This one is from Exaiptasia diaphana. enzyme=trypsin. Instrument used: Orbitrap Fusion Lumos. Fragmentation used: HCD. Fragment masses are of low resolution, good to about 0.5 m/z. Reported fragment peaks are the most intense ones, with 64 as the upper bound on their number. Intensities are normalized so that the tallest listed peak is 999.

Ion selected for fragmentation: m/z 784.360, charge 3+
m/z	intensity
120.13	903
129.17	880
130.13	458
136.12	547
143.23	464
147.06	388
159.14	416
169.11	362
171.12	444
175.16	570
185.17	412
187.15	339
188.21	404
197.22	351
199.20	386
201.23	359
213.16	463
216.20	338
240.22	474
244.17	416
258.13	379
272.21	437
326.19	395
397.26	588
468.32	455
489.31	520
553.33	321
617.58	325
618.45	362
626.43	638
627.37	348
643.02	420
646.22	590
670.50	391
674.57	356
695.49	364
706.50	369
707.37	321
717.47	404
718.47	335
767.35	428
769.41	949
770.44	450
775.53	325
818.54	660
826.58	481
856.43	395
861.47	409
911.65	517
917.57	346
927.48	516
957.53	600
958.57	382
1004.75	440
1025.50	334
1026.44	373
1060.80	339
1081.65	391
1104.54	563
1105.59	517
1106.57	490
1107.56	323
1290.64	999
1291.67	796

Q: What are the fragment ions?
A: {"175.16": "y1", "489.31": "y3", "626.43": "y4", "856.43": "y6", "957.53": "y7", "1104.54": "y8", "1290.64": "y10", "695.49": "y11++", "826.58": "y13++", "911.65": "y15++", "1004.75": "y17++", "216.20": "b2", "188.21": "a2", "120.13": "imm(F)", "159.14": "imm(W)", "627.37": "y4 13C", "958.57": "y7 13C", "1291.67": "y10 13C"}

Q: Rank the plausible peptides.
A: NTQGEGLDFVGEFTTEHQWR
Assignment confidence: firm, 99%

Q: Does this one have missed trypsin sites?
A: No site was missed.

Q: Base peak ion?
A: The peak at m/z 1290.64 comes from y10, that is, the last 10 residues (GEFTTEHQWR), charge 1+.

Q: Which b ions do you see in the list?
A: b2.